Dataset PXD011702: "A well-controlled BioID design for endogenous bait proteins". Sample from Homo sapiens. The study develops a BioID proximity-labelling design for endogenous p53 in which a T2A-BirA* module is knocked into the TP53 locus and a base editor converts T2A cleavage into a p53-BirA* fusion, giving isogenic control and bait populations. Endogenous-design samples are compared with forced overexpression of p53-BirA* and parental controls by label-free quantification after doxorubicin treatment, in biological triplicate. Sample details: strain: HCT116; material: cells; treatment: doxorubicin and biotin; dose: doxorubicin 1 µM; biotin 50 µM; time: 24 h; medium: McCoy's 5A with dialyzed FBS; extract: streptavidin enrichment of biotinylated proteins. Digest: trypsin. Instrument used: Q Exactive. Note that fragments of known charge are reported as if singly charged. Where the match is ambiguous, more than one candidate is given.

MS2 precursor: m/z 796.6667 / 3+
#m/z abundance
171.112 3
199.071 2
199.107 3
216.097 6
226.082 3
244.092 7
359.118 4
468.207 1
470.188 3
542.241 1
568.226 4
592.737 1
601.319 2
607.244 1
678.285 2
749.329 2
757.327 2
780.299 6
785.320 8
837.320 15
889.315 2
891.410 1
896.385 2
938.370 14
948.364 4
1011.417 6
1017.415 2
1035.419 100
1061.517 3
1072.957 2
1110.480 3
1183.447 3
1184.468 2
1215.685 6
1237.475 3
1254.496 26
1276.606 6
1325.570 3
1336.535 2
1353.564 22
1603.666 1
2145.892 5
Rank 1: NEDFAAHPGEDAVPTGPDC(cys)QAK - 40%
Annotated peaks: 1035.419 -> y9, 1254.496 -> b12, 1353.564 -> b13, 837.320 -> y7, 938.370 -> y8, 785.320 -> b7, 244.092 -> b2, 216.097 -> a2, 780.299 -> y6, 359.118 -> b3, 199.107 -> PT internal, 1237.475 -> b12-17, 1325.570 -> a13, 226.082 -> b2-18, 171.112 -> AV internal, 470.188 -> PGEDA internal, 757.327 -> a7, 1017.415 -> y9-18, 1072.957 -> y20^2, 1336.535 -> b13-17, 1603.666 -> y15, 468.207 -> PTGPD internal